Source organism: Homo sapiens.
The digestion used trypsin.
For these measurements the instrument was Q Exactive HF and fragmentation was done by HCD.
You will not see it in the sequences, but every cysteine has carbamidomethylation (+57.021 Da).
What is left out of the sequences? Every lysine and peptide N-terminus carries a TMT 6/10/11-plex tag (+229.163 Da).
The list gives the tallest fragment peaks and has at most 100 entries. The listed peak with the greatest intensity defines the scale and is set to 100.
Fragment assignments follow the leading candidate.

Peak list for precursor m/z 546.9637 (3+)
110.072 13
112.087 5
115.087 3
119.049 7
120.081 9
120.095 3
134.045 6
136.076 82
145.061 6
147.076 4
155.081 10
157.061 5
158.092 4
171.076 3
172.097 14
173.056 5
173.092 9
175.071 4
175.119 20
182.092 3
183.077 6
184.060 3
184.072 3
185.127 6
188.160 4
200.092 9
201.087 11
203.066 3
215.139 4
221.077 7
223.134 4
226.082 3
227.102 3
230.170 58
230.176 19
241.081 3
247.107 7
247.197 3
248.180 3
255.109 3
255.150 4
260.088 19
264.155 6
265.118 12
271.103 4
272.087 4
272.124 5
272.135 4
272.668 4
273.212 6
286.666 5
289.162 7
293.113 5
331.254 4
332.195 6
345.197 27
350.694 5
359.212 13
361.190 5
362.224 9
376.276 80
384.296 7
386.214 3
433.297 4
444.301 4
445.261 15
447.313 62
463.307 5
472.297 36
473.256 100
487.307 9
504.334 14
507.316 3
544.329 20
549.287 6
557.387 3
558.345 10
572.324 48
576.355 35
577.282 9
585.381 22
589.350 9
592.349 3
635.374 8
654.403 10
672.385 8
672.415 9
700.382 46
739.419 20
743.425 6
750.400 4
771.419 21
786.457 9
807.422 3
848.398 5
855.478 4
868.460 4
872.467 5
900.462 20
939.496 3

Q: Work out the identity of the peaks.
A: {"376.276": "y1 +K", "447.313": "y2 +A", "576.355": "y3 +E", "739.419": "y4 +Y", "868.460": "y5 +E", "939.496": "y6 +A", "345.197": "b1 +D", "473.256": "b2 +Q", "572.324": "b3 +V", "700.382": "b4 +Q", "771.419": "b5 +A", "900.462": "b6 +E", "558.345": "y3-18", "445.261": "a2", "544.329": "a3", "672.385": "a4", "743.425": "a5", "872.467": "a6", "173.092": "int AE-28", "183.077": "int AE-18", "201.087": "int AE", "265.118": "int EY-28", "293.113": "int EY", "136.076": "Imm-Y", "230.170": "cleaved tag"}

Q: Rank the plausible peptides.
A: DQVQAEYEAK
Certainty: almost certain, 99%

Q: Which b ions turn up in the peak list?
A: b1, b2, b3, b4, b5 and b6.

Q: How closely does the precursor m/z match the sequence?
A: From the calculated m/z, 546.9628, an error of +1.6 ppm follows.

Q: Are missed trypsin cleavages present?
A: No site was missed.